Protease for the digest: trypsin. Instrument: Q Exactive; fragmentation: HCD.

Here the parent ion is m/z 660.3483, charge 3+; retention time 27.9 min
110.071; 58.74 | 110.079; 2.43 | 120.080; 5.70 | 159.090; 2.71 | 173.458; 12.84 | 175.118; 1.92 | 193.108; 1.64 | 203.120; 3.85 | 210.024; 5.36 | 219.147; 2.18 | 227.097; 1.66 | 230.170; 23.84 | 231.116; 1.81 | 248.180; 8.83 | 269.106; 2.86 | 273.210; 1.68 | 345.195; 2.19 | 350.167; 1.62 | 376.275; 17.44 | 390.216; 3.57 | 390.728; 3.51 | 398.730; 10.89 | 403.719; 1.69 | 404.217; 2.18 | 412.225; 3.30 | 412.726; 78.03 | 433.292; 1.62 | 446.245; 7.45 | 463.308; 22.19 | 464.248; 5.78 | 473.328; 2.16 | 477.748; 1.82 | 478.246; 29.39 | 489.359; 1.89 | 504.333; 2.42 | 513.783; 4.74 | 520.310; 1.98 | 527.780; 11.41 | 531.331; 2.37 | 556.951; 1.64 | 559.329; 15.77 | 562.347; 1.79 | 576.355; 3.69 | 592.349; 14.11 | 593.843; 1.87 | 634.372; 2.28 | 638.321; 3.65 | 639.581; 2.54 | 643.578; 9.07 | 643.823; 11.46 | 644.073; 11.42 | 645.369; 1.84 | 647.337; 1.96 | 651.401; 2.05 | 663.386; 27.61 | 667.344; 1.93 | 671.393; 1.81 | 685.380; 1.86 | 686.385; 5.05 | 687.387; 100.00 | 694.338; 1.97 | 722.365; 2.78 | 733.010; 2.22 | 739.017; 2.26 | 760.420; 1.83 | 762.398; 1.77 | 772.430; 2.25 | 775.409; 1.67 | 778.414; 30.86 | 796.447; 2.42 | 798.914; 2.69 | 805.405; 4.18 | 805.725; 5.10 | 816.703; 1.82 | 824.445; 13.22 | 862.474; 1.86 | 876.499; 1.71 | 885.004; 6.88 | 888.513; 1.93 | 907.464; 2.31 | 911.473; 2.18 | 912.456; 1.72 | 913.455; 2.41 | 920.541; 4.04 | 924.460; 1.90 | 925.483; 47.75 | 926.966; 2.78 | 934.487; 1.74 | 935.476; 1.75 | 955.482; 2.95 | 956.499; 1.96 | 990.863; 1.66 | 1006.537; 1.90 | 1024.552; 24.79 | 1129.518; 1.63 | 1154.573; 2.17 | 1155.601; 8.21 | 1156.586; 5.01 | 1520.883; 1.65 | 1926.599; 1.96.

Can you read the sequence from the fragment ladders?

The neutral mass calculated from the precursor m/z 660.3483 and charge 3+ is 1978.023 Da.

Take water plus a proton (19.018) as the start and read the y series from the C-terminus:
y1 376.275: +357.257 = K(+229.16)
y2 463.308: +87.033 = S
y3 592.349: +129.041 = E
y4 663.386: +71.037 = A
y5 778.414: +115.028 = D
y6 925.483: +147.069 = F
y7 1024.552: +99.069 = V
MH+ minus the last y ion: 954.48 = a gap, not read here

The b series is read from the N-terminus and starts from a proton (1.007):
b1 345.195: +344.188 = D with the terminal +229.16
b2 446.245: +101.050 = T
b3 559.329: +113.084 = L/I
b4 687.387: +128.058 = Q
b5 824.445: +137.058 = H
b6 955.482: +131.037 = M

The peptide comes out as [TMT6plex]-DTLQHMVFDAESK[TMT6plex], calculated mass 1978.024 Da. The mass differences alone cannot distinguish L from I.

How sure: 0.99
Fragment annotation: 376.28: y1, 463.31: y2, 592.35: y3, 663.39: y4, 778.41: y5, 925.48: y6, 1024.55: y7, 345.20: b1, 446.25: b2, 559.33: b3, 687.39: b4, 824.45: b5, 412.73: b5++, 955.48: b6, 478.25: b6++, 527.78: b7++, 907.46: y6-H2O, 1006.54: y7-H2O, 638.32: y9-NH3++, 403.72: b5-H2O++, 404.22: b5-NH3++, 531.33: a3, 796.45: a5, 203.12: MV-CO internal, 231.12: MV internal, 269.11: HM internal, 110.07: imm. H, 120.08: imm. F, 230.17: intact tag